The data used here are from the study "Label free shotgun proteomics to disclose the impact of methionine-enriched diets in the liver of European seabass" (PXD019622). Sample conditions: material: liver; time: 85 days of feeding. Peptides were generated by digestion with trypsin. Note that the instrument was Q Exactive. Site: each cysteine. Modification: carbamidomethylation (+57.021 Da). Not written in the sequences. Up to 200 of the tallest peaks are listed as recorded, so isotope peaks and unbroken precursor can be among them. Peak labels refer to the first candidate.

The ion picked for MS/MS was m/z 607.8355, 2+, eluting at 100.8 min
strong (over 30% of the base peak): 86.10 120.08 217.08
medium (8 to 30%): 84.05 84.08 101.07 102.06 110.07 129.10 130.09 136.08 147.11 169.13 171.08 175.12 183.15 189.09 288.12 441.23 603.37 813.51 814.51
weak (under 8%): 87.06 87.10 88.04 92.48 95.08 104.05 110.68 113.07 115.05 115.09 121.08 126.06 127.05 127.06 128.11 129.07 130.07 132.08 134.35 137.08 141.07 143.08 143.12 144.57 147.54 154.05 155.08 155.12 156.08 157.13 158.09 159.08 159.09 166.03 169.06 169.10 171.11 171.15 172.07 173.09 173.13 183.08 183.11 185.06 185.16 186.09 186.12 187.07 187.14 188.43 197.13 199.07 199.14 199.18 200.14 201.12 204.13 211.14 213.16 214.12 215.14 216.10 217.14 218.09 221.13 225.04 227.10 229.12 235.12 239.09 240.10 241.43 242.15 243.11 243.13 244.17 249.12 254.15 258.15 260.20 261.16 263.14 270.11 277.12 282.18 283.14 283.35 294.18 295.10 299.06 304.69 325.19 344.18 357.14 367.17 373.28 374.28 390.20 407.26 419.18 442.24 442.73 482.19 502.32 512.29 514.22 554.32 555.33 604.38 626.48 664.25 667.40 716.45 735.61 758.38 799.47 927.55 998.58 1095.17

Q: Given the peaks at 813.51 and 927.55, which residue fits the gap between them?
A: Gap: 114.04 | Match: asparagine (N) | Residue mass: 114.04

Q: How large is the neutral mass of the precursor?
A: The m/z less the proton mass (1.00728), all multiplied by 2, is 1213.656 Da.

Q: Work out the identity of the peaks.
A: 147.11 y1+ +K, 260.20 y2+ +L, 373.28 y3+ +I, 502.32 y4+ +E, 603.37 y5+ +T, 716.45 y6+ +L, 813.51 y7+ +P, 407.26 y7++, 927.55 y8+ +N, 998.58 y9+ +A, 217.08 b2+ +SE, 288.12 b3+ +A, 129.10 y1-H2O+, 130.09 y1-NH3+, 199.07 b2-H2O+, 270.11 b3-H2O+, 482.19 b5-NH3+, 189.09 a2+, 283.14 int ANP, 325.19 int NPL, 344.18 int LTE, 441.23 int PLTE, 554.32 int PLTEI, 667.40 int PLTEIL, 84.05 Imm-E-H2O, 84.08 Imm-K-NH3, 86.10 Imm-L/I, 87.06 Imm-N, 102.06 Imm-E, 87.10 Imm-L/I isotope, 218.09 b2+ isotope, 442.24 int PLTE isotope, 555.33 int PLTEI isotope, 604.38 y5+ isotope, 814.51 y7+ isotope

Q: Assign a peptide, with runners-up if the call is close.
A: SEANPLTEILK (prob. 99%)